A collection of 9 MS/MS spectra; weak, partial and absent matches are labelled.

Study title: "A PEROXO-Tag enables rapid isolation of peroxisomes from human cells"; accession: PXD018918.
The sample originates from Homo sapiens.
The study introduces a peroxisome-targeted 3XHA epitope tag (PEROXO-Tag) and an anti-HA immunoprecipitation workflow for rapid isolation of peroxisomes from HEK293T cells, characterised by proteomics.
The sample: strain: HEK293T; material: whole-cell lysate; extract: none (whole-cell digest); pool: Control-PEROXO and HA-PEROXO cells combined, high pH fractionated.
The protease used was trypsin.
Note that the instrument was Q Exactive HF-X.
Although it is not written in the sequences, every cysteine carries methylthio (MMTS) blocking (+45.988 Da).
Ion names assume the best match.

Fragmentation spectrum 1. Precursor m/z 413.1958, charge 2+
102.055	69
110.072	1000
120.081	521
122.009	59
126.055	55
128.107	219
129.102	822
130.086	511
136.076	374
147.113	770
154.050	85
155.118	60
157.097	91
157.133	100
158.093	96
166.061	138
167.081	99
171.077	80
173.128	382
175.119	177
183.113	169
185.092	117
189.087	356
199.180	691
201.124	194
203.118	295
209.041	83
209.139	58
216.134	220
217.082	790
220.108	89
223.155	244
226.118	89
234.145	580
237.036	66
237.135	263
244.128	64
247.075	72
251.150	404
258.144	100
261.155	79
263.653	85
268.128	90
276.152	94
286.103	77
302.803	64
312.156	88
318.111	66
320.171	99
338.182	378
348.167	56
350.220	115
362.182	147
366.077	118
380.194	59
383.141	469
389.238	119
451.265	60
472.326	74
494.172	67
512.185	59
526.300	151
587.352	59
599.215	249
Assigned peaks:
102.055 immonium E
129.102 y1-H2O
130.086 y1-NH3
147.113 y1
199.180 a2
216.134 y2-H2O
234.145 y2
366.077 int(SEC)
383.141 y3
494.172 y4-H2O
512.185 y4
599.215 y5
Candidate peptides:
1) IISECSK (near certain, 99%)
Mass error: -0.2 ppm | Cleavages seen: 5 of 6 | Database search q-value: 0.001 | Organism: Homo sapiens | Precursor neutral mass: 824.377 Da

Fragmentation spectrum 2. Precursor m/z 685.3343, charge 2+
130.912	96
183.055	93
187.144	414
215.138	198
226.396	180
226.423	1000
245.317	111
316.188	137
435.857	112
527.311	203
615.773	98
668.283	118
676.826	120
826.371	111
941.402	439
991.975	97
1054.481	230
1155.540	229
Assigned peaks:
187.144 a2
215.138 b2
316.188 b3
676.826 prec-NH3^2+
826.371 y6
941.402 y7
1054.481 y8
1155.540 y9
Candidate peptides:
1) TLTIDCVQFQR (very likely, 90%)
Mass error: +0.8 ppm | Cleavages seen: 4 of 10 | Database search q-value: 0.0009 | Organism: Homo sapiens | Precursor neutral mass: 1368.654 Da

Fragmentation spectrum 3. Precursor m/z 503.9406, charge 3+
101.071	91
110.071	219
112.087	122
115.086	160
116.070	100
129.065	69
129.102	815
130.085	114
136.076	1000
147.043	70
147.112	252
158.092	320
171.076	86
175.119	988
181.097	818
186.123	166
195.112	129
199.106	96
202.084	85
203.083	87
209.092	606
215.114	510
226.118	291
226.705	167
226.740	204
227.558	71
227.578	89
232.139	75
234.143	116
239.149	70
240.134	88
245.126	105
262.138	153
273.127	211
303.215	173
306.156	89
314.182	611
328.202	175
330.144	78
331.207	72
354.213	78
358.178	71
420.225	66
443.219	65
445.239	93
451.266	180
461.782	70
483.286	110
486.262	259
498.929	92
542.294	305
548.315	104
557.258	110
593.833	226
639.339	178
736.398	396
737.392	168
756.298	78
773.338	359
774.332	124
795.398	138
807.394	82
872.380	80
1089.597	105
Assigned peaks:
101.071 immonium Q
129.102 y1-H2O
130.085 y1-NH3
147.112 y1
199.106 a2
209.092 b2-H2O
234.143 y2
445.239 y4
542.294 y5
593.833 y11^2+
639.339 y6
736.398 y7
1089.597 y10
Candidate peptides:
1) EPPPPQKPPPPNSK (near certain, 99%)
Mass error: +0.8 ppm | Cleavages seen: 8 of 13 | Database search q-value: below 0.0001 | Organism: Homo sapiens | Precursor neutral mass: 1508.800 Da

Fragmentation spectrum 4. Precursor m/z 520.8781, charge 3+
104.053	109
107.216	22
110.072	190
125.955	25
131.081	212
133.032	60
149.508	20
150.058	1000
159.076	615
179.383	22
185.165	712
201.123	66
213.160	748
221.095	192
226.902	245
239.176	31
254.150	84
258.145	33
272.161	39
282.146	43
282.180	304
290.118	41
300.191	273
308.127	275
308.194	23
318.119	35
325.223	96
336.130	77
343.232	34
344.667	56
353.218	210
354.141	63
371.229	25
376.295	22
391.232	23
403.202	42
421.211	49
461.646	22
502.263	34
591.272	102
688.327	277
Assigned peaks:
201.123 b2
258.145 b3
344.667 y6-H2O^2+
688.327 y6-H2O
Candidate peptides:
1) LSGDCFADLACPEK (toss-up, 60%)
Precursor neutral mass: 1559.612 Da

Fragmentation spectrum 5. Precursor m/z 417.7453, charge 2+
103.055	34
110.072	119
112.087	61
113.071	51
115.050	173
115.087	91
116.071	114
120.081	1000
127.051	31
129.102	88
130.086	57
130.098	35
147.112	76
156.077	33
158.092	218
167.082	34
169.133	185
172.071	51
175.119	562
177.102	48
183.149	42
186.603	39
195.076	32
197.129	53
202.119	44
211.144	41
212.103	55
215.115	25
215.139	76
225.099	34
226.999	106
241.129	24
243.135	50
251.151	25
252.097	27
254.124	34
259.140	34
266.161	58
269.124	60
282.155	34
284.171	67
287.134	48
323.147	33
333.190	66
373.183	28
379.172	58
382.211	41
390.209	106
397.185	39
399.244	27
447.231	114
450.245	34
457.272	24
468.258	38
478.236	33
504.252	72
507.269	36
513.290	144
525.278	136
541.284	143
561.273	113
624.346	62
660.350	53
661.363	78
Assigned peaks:
110.072 immonium H
129.102 y1-H2O
130.086 y1-NH3
147.112 y1
183.149 a2
211.144 b2
266.161 y2-H2O
284.171 y2
450.245 y4-H2O
468.258 y4
507.269 y5-H2O
525.278 y5
624.346 y6
Candidate peptides:
1) LPVGPSHK (very likely, 90%)
Mass error: +0.1 ppm | Cleavages seen: 5 of 7 | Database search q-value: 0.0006 | Organism: Homo sapiens | Precursor neutral mass: 833.476 Da

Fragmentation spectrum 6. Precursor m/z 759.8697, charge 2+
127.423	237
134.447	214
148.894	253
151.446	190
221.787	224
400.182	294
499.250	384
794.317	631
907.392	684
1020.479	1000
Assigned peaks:
400.182 b4
499.250 b5
794.317 y8
907.392 y9
1020.479 y10
Candidate peptides:
1) GDINVLLCGDPGTAK (very likely, 90%)
Mass error: +2.0 ppm | Cleavages seen: 4 of 14 | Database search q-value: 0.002 | Organism: Homo sapiens | Precursor neutral mass: 1517.725 Da

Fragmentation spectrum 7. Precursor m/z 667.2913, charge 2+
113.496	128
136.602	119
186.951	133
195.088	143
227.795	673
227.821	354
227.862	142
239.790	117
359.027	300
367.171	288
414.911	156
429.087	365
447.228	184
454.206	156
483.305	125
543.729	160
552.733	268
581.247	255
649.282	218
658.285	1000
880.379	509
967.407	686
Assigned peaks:
195.088 int(GH)
367.171 b4
447.228 y4
454.206 b5
543.729 y11-H2O^2+
552.733 y11^2+
581.247 y12^2+
658.285 prec-H2O^2+
880.379 y9
967.407 y10
Candidate peptides:
1) ATGHSGGGCISQGR (very likely, 90%)
Mass error: +1.3 ppm | Cleavages seen: 5 of 13 | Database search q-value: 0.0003 | Organism: Homo sapiens | Precursor neutral mass: 1332.568 Da

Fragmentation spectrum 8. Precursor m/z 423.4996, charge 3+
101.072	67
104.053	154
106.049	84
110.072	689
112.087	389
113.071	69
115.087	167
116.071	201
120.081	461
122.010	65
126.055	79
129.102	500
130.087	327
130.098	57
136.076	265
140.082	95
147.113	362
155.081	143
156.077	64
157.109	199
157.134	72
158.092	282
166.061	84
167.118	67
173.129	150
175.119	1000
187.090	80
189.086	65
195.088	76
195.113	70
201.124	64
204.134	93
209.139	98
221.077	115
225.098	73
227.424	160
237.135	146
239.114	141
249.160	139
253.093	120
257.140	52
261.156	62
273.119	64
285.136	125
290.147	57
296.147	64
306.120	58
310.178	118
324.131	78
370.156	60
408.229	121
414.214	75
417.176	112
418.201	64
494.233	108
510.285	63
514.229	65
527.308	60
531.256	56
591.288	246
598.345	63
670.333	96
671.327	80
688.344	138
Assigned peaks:
101.072 immonium Q
104.053 immonium M
110.072 immonium H
112.087 immonium R-NH3
157.109 y1-H2O
158.092 y1-NH3
175.119 y1
239.114 b2
273.119 y2-NH3
290.147 y2
370.156 b3
418.201 y3
Candidate peptides:
1) THMSGSCTQDR (very likely, 95%)
Mass error: +2.0 ppm | Cleavages seen: 5 of 10 | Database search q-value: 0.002 | Organism: Homo sapiens | Precursor neutral mass: 1267.477 Da

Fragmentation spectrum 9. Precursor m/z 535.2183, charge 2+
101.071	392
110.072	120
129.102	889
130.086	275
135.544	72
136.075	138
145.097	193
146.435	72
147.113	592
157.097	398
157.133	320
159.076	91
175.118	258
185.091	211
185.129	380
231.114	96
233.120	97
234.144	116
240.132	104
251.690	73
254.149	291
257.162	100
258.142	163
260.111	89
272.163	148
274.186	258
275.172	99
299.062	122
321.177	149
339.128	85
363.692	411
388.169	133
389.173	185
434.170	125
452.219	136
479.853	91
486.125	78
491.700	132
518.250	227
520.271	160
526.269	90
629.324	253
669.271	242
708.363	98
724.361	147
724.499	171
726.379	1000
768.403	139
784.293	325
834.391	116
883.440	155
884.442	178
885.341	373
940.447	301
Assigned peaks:
101.071 immonium Q
129.102 y1-H2O
130.086 y1-NH3
147.113 y1
157.097 a2
185.091 b2
234.144 y2
258.142 a3
321.177 y3
434.170 y8-H2O^2+
491.700 y9^2+
520.271 y5
669.271 y6
784.293 y7
885.341 y8
Candidate peptides:
1) SPTDCAQSSK (near certain, 99%)
Mass error: +0.4 ppm | Cleavages seen: 8 of 9 | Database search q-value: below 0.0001 | Organism: Homo sapiens | Precursor neutral mass: 1068.422 Da